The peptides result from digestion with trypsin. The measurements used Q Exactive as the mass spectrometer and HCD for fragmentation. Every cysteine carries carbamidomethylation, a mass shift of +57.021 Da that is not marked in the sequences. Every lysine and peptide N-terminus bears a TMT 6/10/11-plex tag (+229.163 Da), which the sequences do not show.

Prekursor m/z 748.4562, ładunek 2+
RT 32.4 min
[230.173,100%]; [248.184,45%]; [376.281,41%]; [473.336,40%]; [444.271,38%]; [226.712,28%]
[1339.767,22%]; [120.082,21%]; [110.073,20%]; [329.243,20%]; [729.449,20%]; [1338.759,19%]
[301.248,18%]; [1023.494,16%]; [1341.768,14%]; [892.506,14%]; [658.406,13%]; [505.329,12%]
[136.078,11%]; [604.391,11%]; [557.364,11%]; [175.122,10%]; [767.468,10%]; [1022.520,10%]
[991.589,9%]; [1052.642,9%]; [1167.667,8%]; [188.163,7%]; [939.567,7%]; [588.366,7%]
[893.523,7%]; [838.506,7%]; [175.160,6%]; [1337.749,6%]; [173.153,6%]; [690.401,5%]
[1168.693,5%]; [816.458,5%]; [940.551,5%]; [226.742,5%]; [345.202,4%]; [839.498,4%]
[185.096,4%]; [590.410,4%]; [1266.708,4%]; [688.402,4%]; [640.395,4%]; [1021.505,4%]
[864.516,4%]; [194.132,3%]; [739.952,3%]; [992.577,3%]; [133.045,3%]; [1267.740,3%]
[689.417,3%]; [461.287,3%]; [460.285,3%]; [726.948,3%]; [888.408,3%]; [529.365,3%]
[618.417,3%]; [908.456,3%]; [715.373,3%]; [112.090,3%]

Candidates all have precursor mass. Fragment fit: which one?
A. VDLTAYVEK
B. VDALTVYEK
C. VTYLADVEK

A, namely VDLTAYVEK. Series b and y, matched ions: 15 for A, 9 for B and 7 for C.

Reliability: 99%
Labelled peaks: 376.281 is y1+ | 505.329 is y2+ | 604.391 is y3+ | 767.468 is y4+ | 838.506 is y5+ | 939.567 is y6+ | 1052.642 is y7+ | 1167.667 is y8+ | 329.243 is b1+ | 444.271 is b2+ | 557.364 is b3+ | 658.406 is b4+ | 729.449 is b5+ | 892.506 is b6+ | 991.589 is b7+ | 461.287 is y6-H2O++ | 640.395 is b4-H2O+ | 301.248 is a1+ | 529.365 is a3+ | 864.516 is a6+ | 739.952 is precursor-NH3++ | 136.078 is imm Y | 230.173 is cleaved tag | 839.498 is y5+ 13C | 893.523 is b6+ 13C | 992.577 is b7+ 13C